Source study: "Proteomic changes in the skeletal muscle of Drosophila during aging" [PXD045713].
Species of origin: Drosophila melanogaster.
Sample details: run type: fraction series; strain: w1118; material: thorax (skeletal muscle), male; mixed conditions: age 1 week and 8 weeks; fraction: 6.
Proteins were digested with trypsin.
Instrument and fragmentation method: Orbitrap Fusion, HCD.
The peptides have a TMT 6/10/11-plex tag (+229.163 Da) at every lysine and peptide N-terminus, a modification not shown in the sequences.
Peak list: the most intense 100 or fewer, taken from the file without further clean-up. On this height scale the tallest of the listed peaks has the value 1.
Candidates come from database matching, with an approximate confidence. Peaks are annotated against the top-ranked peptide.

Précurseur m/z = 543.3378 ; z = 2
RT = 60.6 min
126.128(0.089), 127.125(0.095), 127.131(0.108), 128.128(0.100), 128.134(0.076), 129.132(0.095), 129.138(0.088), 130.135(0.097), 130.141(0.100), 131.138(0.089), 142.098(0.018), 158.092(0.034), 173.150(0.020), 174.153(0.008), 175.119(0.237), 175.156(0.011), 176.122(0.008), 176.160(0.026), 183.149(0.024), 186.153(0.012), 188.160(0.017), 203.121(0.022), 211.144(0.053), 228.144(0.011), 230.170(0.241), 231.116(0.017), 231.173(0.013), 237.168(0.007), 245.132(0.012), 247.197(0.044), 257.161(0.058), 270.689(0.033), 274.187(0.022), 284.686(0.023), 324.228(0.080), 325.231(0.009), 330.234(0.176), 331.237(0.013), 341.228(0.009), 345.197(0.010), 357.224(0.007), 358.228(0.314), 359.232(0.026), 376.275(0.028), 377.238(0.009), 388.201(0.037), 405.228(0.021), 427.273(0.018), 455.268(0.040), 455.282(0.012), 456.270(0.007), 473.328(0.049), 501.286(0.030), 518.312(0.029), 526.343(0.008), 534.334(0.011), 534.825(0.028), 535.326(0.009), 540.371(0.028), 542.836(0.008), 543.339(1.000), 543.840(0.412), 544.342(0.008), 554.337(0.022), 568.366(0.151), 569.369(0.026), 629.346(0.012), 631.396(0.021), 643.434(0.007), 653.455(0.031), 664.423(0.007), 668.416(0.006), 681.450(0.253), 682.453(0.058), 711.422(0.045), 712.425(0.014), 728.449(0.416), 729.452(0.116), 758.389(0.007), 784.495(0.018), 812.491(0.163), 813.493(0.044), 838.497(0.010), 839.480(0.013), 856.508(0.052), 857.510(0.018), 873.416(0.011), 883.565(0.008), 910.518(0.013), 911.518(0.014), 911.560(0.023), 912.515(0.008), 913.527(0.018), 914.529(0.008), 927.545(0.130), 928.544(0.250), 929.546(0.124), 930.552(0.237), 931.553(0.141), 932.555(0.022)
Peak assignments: 175.119 [y1] | 274.187 [y2] | 405.228 [y3] | 518.312 [y4] | 631.396 [y5] | 728.449 [y6] | 358.228 [b1] | 455.282 [b2] | 568.366 [b3] | 681.450 [b4] | 812.491 [b5] | 911.560 [b6] | 158.092 [y1-17] | 257.161 [y2-17] | 388.201 [y3-17] | 501.286 [y4-17] | 711.422 [y6-17] | 664.423 [b4-17] | 330.234 [a1] | 540.371 [a3] | 653.455 [a4] | 784.495 [a5] | 883.565 [a6] | 534.334 [parent-18(2+)] | 534.825 [parent-17(2+)] | 543.339 [parent(2+)] | 183.149 [internal PL-28] | 203.121 [internal MV-28] | 211.144 [internal PL] | 231.116 [internal MV] | 245.132 [internal LM] | 324.228 [internal PLL] | 455.268 [internal PLLM] | 554.337 [internal PLLMV] | 230.170 [tag ion] | 126.128 [tag reporter] | 127.125 [tag reporter] | 127.131 [tag reporter] | 128.128 [tag reporter] | 128.134 [tag reporter] | 129.132 [tag reporter] | 129.138 [tag reporter] | 130.135 [tag reporter] | 130.141 [tag reporter] | 131.138 [tag reporter] | 176.122 [y1 M+1] | 231.173 [tag ion M+1] | 325.231 [internal PLL M+1] | 331.237 [a1 M+1] | 359.232 [b1 M+1] | 456.270 [internal PLLM M+1] | 535.326 [parent-17(2+) M+1] | 543.840 [parent(2+) M+1] | 544.342 [parent(2+) M+2] | 569.369 [b3 M+1] | 682.453 [b4 M+1] | 712.425 [y6-17 M+1] | 729.452 [y6 M+1] | 813.493 [b5 M+1]
Leading candidate: QPLLMVR (confidence 99%)
Modified residues: only the fixed ones | Share of listed intensity explained: 78% | Bonds covered: 6 of 6 | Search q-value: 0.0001 | Observed mass: 1084.661 Da | Order taken from the database: none